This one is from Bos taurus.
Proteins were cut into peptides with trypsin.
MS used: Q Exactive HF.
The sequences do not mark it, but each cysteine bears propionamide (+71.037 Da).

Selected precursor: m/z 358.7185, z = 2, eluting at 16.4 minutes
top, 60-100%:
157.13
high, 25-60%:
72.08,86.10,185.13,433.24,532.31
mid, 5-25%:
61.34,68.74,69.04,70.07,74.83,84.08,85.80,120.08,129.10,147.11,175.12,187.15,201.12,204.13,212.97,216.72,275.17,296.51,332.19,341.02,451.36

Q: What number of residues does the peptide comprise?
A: It contains 8 residues.

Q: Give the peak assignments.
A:
72.08: V immonium
84.08: K-NH3 immonium
86.10: L/I immonium
129.10: y(1)-H2O
147.11: y(1)
157.13: a(2)
185.13: b(2)
201.12: int(VT)
204.13: y(2)
275.17: y(3)
332.19: y(4)
433.24: y(5)
532.31: y(6)

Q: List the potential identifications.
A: ALVTGAGK (99%)

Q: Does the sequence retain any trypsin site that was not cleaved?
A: Zero missed sites.

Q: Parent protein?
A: L-xylulose reductase (DCXR, Q1JP75), residues 10 to 17; the same sequence is also encoded elsewhere (other genes: 1).